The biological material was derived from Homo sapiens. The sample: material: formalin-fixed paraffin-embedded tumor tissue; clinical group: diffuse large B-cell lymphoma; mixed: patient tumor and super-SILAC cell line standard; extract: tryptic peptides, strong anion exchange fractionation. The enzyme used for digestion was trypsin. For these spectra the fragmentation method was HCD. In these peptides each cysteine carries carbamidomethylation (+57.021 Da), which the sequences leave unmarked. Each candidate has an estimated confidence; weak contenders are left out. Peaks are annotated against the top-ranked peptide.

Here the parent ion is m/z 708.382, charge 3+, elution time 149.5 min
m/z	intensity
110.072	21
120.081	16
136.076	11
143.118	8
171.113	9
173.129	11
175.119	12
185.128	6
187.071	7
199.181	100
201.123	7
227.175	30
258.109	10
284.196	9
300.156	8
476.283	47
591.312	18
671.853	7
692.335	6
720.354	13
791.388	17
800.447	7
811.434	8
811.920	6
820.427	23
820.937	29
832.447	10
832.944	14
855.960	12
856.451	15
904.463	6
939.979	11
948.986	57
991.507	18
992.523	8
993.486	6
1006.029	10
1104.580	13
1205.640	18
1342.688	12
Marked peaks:
199.181 → a2+
948.986 → y18++
476.283 → y4+
227.175 → b2+
820.427 → y15++
110.072 → imm H
591.312 → y5+
1205.640 → y11+
991.507 → y9+
791.388 → y7+
1104.580 → y10+
720.354 → y6+
855.960 → y16++
1342.688 → y12+
175.119 → y1+
173.129 → SL-CO internal
939.979 → y18-H2O++
258.109 → GEA internal
284.196 → b3+
171.113 → LG internal
811.434 → y15-H2O++
300.156 → LGE internal
143.118 → LG-CO internal
671.853 → y12++
201.123 → SL internal
187.071 → GE internal
904.463 → y8+
185.128 → LA internal
811.920 → y15-NH3++
Interpretation: LLGEAPSLHTLSLAEN[+0.9840]SLTR
Confidence: very high, 99%
Other candidates: -
Chemical formula: C92H155N25O32
Theoretical neutral mass: 2122.1270 Da
Matched intensity: 80%
Bond coverage: 14 of 19
Protein match: Transforming growth factor beta activator LRRC32 (LRRC32, Q14392)
Residues: 144-163
Measured neutral mass: 2122.124 Da